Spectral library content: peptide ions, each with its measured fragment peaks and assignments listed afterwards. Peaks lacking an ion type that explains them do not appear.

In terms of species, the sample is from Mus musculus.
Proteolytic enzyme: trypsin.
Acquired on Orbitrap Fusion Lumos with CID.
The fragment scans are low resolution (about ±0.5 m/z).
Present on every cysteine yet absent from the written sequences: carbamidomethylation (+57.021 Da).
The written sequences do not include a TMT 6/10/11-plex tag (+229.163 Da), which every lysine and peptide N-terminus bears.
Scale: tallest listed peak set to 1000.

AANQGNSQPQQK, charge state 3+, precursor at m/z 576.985
354.2[42](b2-H2O)  365.2[1000](y4 2+)  372.2[21](b2)  376.2[127](y1)  377.1[18](y1 isotope)  393.2[219](b6 2+)  436.8[249](b7 2+)  472.8[43](y6 2+)  492.0[365](b8-H2O 2+)  500.9[176](b8 2+)
504.3[126](y2)  529.9[23](y7 2+)  614.2[58](b4)  632.3[28](y3)  633.3[15](y3 isotope)  671.2[40](b5)  672.2[11](b5 isotope)  677.5[81](b11 2+)  712.3[27](y4-NH3)  729.4[701](y4)
730.4[174](y4 isotope)  785.4[113](b6)  786.4[60](b6 isotope)  857.4[21](y5)  872.3[48](b7)  873.3[14](b7 isotope)  1000.4[408](b8)  1001.4[144](b8 isotope)
Confidence: 99%

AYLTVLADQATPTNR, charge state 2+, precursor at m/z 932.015
464.2[297](b2)  470.2[96](y4-NH3)  487.2[187](y4)  577.3[311](b3)  578.2[89](b3 isotope)  588.1[85](y5)  659.2[136](y6)  678.4[296](b4)  749.5[97](a5)  759.4[163](b5-H2O)
769.4[92](y7-H2O)  770.4[131](y7-NH3)  777.4[324](b5)  778.5[81](b5 isotope)  787.4[854](y7)  788.4[132](y7 isotope)  890.5[449](b6)  891.5[146](b6 isotope)  902.2[354](y8)  923.1[186](precursor-H2O 2+)
961.6[216](b7)  962.8[118](b7 isotope)  973.4[321](y9)  974.5[98](y9 isotope)  1076.5[1000](b8)  1077.6[166](b8 isotope)  1086.5[347](y10)  1087.4[184](y10 isotope)  1168.5[93](y11-NH3)  1185.5[166](y11)
1186.5[92](y11 isotope)  1275.6[135](b10)  1286.7[466](y12)  1287.6[184](y12 isotope)  1376.8[244](b11)  1377.7[154](b11 isotope)  1399.8[281](y13)  1562.7[264](y14)  1563.7[85](y14 isotope)
Confidence: 99%